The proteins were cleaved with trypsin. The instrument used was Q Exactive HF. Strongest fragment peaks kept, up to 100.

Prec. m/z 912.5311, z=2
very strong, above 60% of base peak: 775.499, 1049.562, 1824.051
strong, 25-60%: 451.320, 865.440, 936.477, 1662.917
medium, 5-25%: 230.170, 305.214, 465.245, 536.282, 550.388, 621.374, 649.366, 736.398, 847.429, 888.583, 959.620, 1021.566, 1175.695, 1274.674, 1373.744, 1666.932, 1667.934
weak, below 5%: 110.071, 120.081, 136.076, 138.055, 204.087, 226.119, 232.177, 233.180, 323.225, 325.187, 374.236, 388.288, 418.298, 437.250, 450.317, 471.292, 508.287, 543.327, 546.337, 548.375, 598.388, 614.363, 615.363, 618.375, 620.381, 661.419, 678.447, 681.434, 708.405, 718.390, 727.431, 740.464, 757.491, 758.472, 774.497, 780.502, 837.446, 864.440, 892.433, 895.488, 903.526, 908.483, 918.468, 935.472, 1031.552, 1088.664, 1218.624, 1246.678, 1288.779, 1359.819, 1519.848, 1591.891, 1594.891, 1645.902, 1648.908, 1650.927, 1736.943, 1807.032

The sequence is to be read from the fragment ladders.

Neutral mass 1823.048 Da (precursor m/z 912.5311, 2+).

The y series goes from the C-terminus, and its starting value is water plus a proton (19.018):
y1 451.320: +432.302 = K(+304.21)
y2 550.388: +99.068 = V
y3 678.447: +128.059 = Q
y4 775.499: +97.052 = P
y5 888.583: +113.084 = L/I
y6 959.620: +71.037 = A
y7 1088.664: +129.044 = E
y8 1175.695: +87.031 = S
y9 1288.779: +113.084 = L/I
y10 1359.819: +71.040 = A
Beyond the last y ion, up to the whole peptide (MH+): 464.24 = C(+57.02) with the terminal +304.21

b-ion ladder, read starting at the N-terminus, from a single proton (1.007):
b1 465.245: +464.238 = C(+57.02) with the terminal +304.21
b2 536.282: +71.037 = A
b3 649.366: +113.084 = L/I
b4 736.398: +87.032 = S
b5 865.440: +129.042 = E
b6 936.477: +71.037 = A
b7 1049.562: +113.085 = L/I
b9 1274.674: +225.112 = a gap consistent with P + Q
b10 1373.744: +99.070 = V
From the final b ion to the full peptide (MH+, water subtracted): 432.30 = K(+304.21)

The peptide assignment is [TMTpro]-C[Carbamidomethyl]ALSEALPQVK[TMTpro], for which the calculated mass is 1823.047 Da. These steps cannot tell L from I.

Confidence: secure, 99%
Fragment assignments: 226.119 [internal PQ], 305.214 [tag ion], 325.187 [internal PQV], 437.250 [a1], 451.320 [y1], 465.245 [b1], 508.287 [a2], 536.282 [b2], 550.388 [y2], 621.374 [a3], 649.366 [b3], 661.419 [y3-NH3], 678.447 [y3], 708.405 [a4], 718.390 [b4-H2O], 736.398 [b4], 757.491 [y4-H2O], 758.472 [y4-NH3], 775.499 [y4], 837.446 [a5], 847.429 [b5-H2O], 865.440 [b5], 888.583 [y5], 903.526 [prec-H2O^2+], 908.483 [a6], 918.468 [b6-H2O], 936.477 [b6], 959.620 [y6], 1021.566 [a7], 1031.552 [b7-H2O], 1049.562 [b7], 1088.664 [y7], 1175.695 [y8], 1246.678 [a9], 1274.674 [b9], 1288.779 [y9], 1359.819 [y10], 1373.744 [b10], 1824.051 [prec]